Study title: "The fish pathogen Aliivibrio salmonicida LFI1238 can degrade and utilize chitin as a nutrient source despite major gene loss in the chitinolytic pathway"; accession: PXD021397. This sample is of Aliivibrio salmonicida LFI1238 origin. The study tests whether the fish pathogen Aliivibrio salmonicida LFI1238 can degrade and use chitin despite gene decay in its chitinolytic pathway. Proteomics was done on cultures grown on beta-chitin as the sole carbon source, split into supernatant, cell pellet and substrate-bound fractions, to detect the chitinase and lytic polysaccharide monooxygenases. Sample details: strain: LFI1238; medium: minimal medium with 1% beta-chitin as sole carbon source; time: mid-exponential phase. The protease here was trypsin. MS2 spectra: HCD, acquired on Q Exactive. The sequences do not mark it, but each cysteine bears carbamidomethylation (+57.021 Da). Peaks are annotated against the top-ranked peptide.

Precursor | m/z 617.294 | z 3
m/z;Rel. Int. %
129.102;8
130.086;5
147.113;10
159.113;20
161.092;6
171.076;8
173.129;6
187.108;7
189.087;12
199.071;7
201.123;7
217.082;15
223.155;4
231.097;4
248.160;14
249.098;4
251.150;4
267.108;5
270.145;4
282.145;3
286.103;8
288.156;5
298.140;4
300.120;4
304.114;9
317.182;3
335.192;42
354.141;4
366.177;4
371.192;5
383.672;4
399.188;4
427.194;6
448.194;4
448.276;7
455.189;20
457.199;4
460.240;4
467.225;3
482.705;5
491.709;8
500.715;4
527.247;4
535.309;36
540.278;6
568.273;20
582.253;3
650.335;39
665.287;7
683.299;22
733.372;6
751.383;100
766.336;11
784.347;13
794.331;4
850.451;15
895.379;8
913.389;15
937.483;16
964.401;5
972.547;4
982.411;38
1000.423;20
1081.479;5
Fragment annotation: 751.383: y7; 335.192: y3; 650.335: y6; 982.411: b9-H2O; 535.309: y5; 683.299: b6; 159.113: SV-CO internal; 455.189: b4; 1000.423: b9; 568.273: b5; 937.483: y9; 217.082: SE internal; 913.389: b8; 850.451: y8; 248.160: y2; 784.347: b7; 189.087: b2; 766.336: b7-H2O; 147.113: y1; 304.114: TDS internal; 491.709: b9-H2O++; 286.103: TDS-H2O internal; 129.102: y1-H2O; 895.379: b8-H2O; 171.076: b2-H2O; 448.276: y4; 187.108: SV internal; 201.123: VT internal; 199.071: SE-H2O internal; 665.287: b6-H2O; 427.194: a4; 173.129: VT-CO internal; 733.372: y7-H2O; 161.092: a2; 540.278: a5; 267.108: EH internal; 130.086: y1-NH3; 288.156: SVT internal; 1081.479: b10-H2O; 460.240: y9-H2O++; 366.177: HID internal; 354.141: SEH internal; 251.150: HI internal; 223.155: HI-CO internal; 383.672: b7-H2O++; 249.098: EH-H2O internal; 270.145: SVT-H2O internal; 448.194: b8-H2O++; 300.120: b3-H2O; 231.097: TE internal; 457.199: b8++; 500.715: b9++; 467.225: SEHI internal; 317.182: y3-H2O
First choice: TSEHIDTESVTDSISTK - 99%
Modified residues: none; Chemical formula: C75H124N20O34; Monoisotopic mass: 1848.8589 Da; Share of listed intensity explained: 94%; From protein: Penicillin-binding protein activator LpoB (VSAL_I1298, B6EK33); Protein's organism: Aliivibrio salmonicida; Order taken from the database: T1-S2, E3-H4